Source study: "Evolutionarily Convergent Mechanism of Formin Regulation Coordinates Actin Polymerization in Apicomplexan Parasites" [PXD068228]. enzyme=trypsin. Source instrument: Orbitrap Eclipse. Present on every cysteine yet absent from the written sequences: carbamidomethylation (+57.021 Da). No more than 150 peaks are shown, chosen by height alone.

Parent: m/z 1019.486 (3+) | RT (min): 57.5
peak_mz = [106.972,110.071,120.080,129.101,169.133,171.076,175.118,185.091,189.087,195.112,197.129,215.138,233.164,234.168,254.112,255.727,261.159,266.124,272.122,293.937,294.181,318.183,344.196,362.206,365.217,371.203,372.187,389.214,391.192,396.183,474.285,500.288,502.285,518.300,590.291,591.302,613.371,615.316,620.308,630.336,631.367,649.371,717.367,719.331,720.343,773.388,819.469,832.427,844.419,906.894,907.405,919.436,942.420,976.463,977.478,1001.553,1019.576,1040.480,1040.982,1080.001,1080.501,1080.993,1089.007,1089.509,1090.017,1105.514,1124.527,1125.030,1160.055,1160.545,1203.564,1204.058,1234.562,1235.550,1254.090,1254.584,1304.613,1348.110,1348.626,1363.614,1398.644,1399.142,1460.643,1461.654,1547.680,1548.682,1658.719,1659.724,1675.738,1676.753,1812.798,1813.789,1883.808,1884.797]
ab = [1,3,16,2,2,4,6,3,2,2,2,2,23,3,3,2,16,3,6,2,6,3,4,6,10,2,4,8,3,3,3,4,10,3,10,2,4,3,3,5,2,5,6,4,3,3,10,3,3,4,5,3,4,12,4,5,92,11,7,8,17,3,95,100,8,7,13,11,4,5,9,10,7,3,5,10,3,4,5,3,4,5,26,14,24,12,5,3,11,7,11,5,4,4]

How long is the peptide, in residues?
29 residues long.

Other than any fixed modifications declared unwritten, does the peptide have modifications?
No, there is none to report.

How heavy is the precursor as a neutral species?
Mass (neutral) 3055.436 Da, computed as (m/z − 1.00728) × 3.

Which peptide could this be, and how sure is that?
FLTSTTSAAPPVAHQSPEEEGSLEAQSER (0.99)

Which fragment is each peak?
110.071 immonium H, 120.080 immonium F, 169.133 internal-PV-CO, 171.076 internal-TS-H2O, 175.118 y1, 185.091 internal-SP, 189.087 internal-TS, 195.112 internal-PP, 197.129 internal-PV, 215.138 internal-LT, 233.164 a2, 234.168 a2+i, 261.159 b2, 266.124 internal-HQ, 294.181 internal-PPV, 344.196 b3-H2O, 362.206 b3, 365.217 internal-APPV, 391.192 y3, 590.291 y5, 630.336 internal-PPVAHQ, 719.331 y6, 720.343 b7-H2O, 832.427 y7, 906.894 y16^2, 919.436 y8, 942.420 y17^2, 976.463 y9, 1040.480 y19^2, 1040.982 y19^2+i, 1080.001 y20-H2O^2, 1080.501 y20-NH3^2, 1089.007 y20^2, 1089.509 y20^2+i, 1090.017 y20^2+2i, 1105.514 y10, 1124.527 y21^2, 1125.030 y21^2+i, 1160.055 y22^2, 1203.564 y23^2, 1204.058 y23^2+i, 1234.562 y11, 1254.090 y24^2, 1254.584 y24^2+i, 1304.613 y25^2, 1348.110 y26^2, 1363.614 y12, 1398.644 y27^2, 1399.142 y27^2+i, 1460.643 y13, 1461.654 y13+i, 1547.680 y14, 1548.682 y14+i, 1658.719 y15-NH3, 1659.724 y15-NH3+i, 1675.738 y15, 1676.753 y15+i, 1812.798 y16, 1813.789 y16+i, 1883.808 y17, 1884.797 y17+i

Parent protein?
Transmembrane protein (TGME49_300220, S8ET43), residues 1088 to 1116.

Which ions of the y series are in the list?
y1, y3, y5, y6, y7, y8, y9, y10, y11, y12, y13, y14, y15, y16, y17, y19, y20, y21, y22, y23, y24, y25, y26 and y27.

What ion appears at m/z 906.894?
That's y16^2 at m/z 906.894, in other words the last 16 residues (HQSPEEEGSLEAQSER), charge 2+.

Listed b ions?
b2 and b3.